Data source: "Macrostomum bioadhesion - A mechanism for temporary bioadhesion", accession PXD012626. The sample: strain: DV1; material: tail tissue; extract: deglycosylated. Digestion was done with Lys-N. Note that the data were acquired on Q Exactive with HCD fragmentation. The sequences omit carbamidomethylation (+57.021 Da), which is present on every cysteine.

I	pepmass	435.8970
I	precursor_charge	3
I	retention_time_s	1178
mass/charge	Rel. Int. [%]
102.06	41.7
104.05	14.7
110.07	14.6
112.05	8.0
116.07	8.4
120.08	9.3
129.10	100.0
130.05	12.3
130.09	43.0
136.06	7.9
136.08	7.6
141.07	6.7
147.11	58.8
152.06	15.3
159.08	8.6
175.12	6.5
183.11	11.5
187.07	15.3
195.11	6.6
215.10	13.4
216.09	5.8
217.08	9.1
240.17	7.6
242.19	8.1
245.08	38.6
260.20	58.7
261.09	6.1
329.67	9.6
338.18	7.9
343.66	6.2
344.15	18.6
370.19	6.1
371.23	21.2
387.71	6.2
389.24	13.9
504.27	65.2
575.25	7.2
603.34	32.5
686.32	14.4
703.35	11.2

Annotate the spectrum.
E immonium 102.06; M immonium 104.05; b2^2 129.10; y1-NH3 130.09; y1 147.11; int(EG-CO) 159.08; int(EG) 187.07; int(VD) 215.10; int(DE-CO) 217.08; b2-NH3 240.17; y2-H2O 242.19; int(DE) 245.08; y2 260.20; int(ME) 261.09; b6-NH3^2 343.66; int(EVD) 344.15; y3-H2O 371.23; y3 389.24; y4 504.27; y5 603.34; b6-NH3 686.32; b6 703.35

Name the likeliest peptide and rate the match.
{"KKMEGEVDELK": 0.99}

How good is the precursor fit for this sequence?
The computed m/z is 435.8955; the error is therefore +3.5 ppm.

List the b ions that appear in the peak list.
b2 and b6.